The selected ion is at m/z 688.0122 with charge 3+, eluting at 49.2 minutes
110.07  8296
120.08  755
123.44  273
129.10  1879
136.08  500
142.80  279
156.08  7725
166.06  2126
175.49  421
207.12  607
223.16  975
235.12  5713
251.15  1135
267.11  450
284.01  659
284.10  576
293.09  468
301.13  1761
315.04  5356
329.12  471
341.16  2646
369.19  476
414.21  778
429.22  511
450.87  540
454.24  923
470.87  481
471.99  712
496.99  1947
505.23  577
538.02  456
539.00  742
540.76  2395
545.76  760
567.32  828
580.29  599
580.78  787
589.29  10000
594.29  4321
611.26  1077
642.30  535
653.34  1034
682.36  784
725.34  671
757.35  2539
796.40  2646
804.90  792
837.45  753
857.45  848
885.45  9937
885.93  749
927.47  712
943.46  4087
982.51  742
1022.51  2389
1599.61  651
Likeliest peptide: KYHIDLDPHFNDILGQH
Reliability: very high
Modified residues: none
Calculated mass: 2061.0068 Da
Error: +3.9 ppm
Intensity explained: 68%
Cleavages seen: 11 of 16
Protein match: Casein kinase II subunit alpha' (CSNK2A2, P19784)
Taxon: Homo sapiens
Observed mass: 2061.015 Da
Fragment matches: 110.07 imm. H, 120.08 imm. F, 136.08 imm. Y, 156.08 y1, 207.12 internal-PH-CO, 223.16 internal-HI-CO, 235.12 internal-PH, 251.15 internal-HI, 267.11 y2-NH3, 301.13 internal-YH, 341.16 y3, 414.21 internal-YHI, 429.22 b3, 454.24 y4, 540.76 y9^2, 567.32 y5, 580.29 y10-H2O^2, 580.78 y10-NH3^2, 589.29 y10^2, 611.26 internal-PHFND, 682.36 y6, 796.40 y7, 804.90 b13^2, 857.45 a7, 885.45 b7, 885.93 y15^2, 943.46 y8, 982.51 b8

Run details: The sample originates from Homo sapiens. The fragments were produced by HCD.